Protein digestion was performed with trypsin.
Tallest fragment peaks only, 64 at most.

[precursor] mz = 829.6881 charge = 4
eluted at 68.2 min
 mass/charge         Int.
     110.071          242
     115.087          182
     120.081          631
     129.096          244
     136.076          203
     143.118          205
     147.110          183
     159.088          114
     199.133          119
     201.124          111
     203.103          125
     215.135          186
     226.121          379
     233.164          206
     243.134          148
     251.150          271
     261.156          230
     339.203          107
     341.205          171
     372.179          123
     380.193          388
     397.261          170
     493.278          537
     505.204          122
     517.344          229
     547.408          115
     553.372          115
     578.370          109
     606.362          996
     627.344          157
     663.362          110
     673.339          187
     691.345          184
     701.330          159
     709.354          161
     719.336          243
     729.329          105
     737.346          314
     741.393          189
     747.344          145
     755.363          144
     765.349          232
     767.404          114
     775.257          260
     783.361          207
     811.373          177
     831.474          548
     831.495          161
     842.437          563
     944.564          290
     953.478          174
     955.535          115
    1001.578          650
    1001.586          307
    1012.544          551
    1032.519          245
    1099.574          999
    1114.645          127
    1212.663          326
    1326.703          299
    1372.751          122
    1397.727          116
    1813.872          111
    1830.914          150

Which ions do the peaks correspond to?
- y(3) +HLK, 397.261
- y(3)++, 199.133
- y(5) +TE, 627.344
- y(6) +N, 741.393
- y(7) +T, 842.437
- y(8) +I, 955.535
- y(9) +G, 1012.544
- y(10) +S, 1099.574
- y(11) +L, 1212.663
- y(12) +N, 1326.703
- y(13) +A, 1397.727
- y(17), 1830.914
- b(2) +LH, 251.150
- b(3) +E, 380.193
- b(4) +I, 493.278
- b(5) +L, 606.362
- b(7) +PQ, 831.474
- b(8) +L, 944.564
- b(9) +G, 1001.578
- b(12) +IEE, 1372.751
- y(17)-NH3, 1813.872
- a(5), 578.370
- internal LS, 201.124
- internal PQ, 226.121
- internal EI, 243.134
- internal LPQ, 339.203
- internal IEE, 372.179
- imm(H), 110.071
- imm(F), 120.081

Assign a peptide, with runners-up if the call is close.
- LHEILPQLGIEEIFGDNANLSGITNTEHLK, 0.99

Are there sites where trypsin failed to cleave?
It has none.